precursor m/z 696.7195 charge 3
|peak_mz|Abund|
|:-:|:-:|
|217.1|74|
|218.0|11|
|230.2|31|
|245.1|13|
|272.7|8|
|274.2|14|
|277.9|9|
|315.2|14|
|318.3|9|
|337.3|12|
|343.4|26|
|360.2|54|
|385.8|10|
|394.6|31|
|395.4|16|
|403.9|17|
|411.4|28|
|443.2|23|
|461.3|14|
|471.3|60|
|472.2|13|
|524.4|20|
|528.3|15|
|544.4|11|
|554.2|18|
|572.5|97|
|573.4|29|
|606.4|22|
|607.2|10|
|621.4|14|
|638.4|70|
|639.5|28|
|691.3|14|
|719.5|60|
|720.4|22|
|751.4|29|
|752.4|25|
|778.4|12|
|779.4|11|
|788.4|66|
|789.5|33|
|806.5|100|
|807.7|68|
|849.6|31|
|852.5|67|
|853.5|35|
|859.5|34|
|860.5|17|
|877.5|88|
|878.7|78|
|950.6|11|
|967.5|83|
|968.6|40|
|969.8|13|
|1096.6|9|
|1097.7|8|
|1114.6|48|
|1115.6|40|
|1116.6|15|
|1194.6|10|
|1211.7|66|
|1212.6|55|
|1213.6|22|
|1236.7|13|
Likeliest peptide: [TMT6plex]-LQTFSAPFDTINLHVR, probability 0.99
Modifications: a TMT 6/10/11-plex tag on the N-terminus
Theoretical neutral mass: 2087.1367 Da
Matched intensity: 69%
Bonds covered: 14 of 15
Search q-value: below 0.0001
From protein: Sucrase-isomaltase, intestinal (Sis, F8VQM5)
Position in protein: 1662-1677
Protein's organism: Mus musculus
Ion assignments: y2 (274.2), b1 (343.4), y3 (411.4), b2 (471.3), b2 13C (472.2), y4 (524.4), a3 (544.4), b3 (572.5), b3 13C (573.4), y10^2 (606.4), y5-NH3 (621.4), y5 (638.4), y5 13C (639.5), b4 (719.5), b4 13C (720.4), y6 (751.4), b5-H2O (788.4), b5-H2O 13C (789.5), b5 (806.5), b5 13C (807.7), y7 (852.5), y7 13C (853.5), b6-H2O (859.5), b6-H2O 13C (860.5), b6 (877.5), y8 (967.5), y8 13C (968.6), y9-H2O (1096.6), y9 (1114.6), y9 13C (1115.6), y10-NH3 (1194.6), y10 (1211.7), y10 13C (1212.6), b9 (1236.7)

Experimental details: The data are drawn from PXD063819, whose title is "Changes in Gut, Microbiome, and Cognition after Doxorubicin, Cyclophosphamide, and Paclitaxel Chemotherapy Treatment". Taxon: Mus musculus. Protease for the digest: trypsin. Acquisition instrument: Orbitrap Eclipse. Fragment masses are of low resolution, good to about 0.5 m/z.